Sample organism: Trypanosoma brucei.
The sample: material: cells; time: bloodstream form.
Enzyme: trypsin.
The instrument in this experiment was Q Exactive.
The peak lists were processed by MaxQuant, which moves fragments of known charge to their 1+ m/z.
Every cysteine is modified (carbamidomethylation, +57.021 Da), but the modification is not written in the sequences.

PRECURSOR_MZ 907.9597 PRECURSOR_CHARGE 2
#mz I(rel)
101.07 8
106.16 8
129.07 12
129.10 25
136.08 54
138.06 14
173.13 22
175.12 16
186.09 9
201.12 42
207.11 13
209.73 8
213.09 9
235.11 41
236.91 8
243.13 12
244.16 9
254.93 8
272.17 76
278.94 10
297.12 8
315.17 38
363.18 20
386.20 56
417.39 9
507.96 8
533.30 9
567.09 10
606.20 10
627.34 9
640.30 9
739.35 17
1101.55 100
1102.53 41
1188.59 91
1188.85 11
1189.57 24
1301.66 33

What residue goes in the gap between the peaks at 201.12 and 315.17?
Here the gap is 114.05, a match for asparagine (N) with its residue mass of 114.04.

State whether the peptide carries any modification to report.
No modification to report.

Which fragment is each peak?
y3+	363.18
y5+	533.30
y10+	1101.55
y11+	1188.59
y12+	1301.66
b2+	201.12
b3+	315.17
b4+	386.20
b6+	627.34
y1-H2O+	129.10
a2+	173.13
internal NA	186.09
internal PD	213.09
internal PDVQEA	640.30
immonium Q	101.07

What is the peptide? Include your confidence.
SLNAQLSPDVQEAVSEK [very high]

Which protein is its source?
Mitochondrial RNA binding complex 1 subunit (Tb03.30P12.500, Q57ZC9), residues 88 to 104.